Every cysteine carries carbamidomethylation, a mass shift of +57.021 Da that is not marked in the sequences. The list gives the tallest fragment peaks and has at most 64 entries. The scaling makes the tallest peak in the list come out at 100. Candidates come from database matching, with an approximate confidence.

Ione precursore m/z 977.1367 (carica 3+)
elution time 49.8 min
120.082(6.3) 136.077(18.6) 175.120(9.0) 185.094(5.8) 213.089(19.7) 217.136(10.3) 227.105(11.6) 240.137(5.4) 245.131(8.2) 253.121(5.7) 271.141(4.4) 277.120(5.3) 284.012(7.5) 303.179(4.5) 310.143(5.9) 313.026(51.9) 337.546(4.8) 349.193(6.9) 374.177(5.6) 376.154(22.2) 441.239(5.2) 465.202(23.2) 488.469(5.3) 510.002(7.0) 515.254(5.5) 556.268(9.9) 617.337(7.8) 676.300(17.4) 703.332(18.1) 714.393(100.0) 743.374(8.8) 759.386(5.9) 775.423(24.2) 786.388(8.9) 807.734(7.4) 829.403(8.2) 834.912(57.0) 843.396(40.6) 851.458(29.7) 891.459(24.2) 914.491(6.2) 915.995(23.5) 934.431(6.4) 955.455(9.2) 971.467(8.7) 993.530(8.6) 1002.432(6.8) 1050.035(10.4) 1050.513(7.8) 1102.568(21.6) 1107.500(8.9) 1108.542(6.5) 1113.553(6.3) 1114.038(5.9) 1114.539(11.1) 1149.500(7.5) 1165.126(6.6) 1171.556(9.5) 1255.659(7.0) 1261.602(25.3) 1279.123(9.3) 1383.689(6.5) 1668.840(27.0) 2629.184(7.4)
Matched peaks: 175.12 = y1; 303.18 = y2; 617.34 = y5; 714.39 = y6; 851.46 = y7; 993.53 = y9; 1108.54 = y10; 1383.69 = y12; 786.39 = y14++; 1668.84 = y15; 834.91 = y15++; 891.46 = y16++; 1114.04 = y20++; 1171.56 = y21++; 245.13 = b2; 374.18 = b3; 703.33 = b6; 1261.60 = b11; 349.19 = y6-NH3++; 1002.43 = b9-H2O; 217.14 = a2; 971.47 = precursor-NH3+++; 185.09 = internal-PS; 227.11 = internal-PE; 441.24 = internal-PETL; 556.27 = internal-PETLD; 676.30 = internal-PSTQFD; 120.08 = imm(F); 1114.54 = y20++ iso1
Interpretation: FPETLDEGMQIPSTQFDAAHPTNVQR (99%)
Modifications: none
Elemental formula: C127H193N35O43S
Calculated monoisotopic mass: 2928.3712 Da
Intensity explained: 52%
Backbone bonds with an ion: 15 of 25
Protein: Catenin beta-1 (CTNNB1, P35222)
Residues: 99-124
Taxon: Homo sapiens
Measured neutral mass: 2928.388 Da

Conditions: The sample analysed here came from Homo sapiens. Fragmentation = HCD.